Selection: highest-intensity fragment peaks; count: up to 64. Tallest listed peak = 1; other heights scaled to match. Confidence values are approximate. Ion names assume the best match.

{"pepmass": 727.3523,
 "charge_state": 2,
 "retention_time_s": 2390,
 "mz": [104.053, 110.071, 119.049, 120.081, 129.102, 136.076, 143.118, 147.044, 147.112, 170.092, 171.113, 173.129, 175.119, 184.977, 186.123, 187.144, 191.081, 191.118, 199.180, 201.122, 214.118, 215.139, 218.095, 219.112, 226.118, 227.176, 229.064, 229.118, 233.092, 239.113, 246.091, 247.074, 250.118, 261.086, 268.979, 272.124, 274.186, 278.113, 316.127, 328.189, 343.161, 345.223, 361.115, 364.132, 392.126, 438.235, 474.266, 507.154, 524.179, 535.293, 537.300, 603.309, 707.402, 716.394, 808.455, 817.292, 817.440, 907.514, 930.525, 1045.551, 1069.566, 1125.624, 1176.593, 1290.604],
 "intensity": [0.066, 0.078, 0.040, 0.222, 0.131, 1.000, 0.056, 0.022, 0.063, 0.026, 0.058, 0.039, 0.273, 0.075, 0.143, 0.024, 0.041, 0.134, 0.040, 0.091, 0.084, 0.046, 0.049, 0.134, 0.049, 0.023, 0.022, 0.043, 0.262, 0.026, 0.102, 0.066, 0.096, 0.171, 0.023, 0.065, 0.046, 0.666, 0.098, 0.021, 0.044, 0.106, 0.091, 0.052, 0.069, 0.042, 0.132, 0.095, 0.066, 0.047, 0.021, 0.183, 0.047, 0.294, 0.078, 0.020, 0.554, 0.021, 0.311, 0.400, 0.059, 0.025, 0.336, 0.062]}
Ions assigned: imm(M) 104.053 | imm(Y) 136.076 | internal AV-28 143.118 | internal AV 171.113 | y1 175.119 | internal LT-28 187.144 | internal DL-28 201.122 | internal LT 215.139 | internal NM-28 218.095 | internal DL 229.118 | internal NM 246.091 | internal MD 247.074 | a2 250.118 | b2-17 261.086 | y2 274.186 | b2 278.113 | y3 345.223 | internal NMD 361.115 | b3-17 392.126 | y4 474.266 | b4-17 507.154 | b4 524.179 | y5 603.309 | y6 716.394 | y7 817.440 | y8 930.525 | y9 1045.551 | y10 1176.593
ID: YNMDLTLEEAVR (prob. 99%)
PTMs: none; Molecular formula: C62H100N16O22S; Bonds covered: 10 of 11; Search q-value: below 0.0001; Measured neutral mass: 1452.690 Da; Order taken from the database: Y1-N2

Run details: The specimen is from Salmonella enterica subsp. enterica serovar Cerro. Recorded for this sample: strain: Cerro 87; material: cell lysate pull-down; medium: LB; treatment: PT-modified DNA probe B12 pull-down. Proteolysis: trypsin. These spectra were measured on Q Exactive.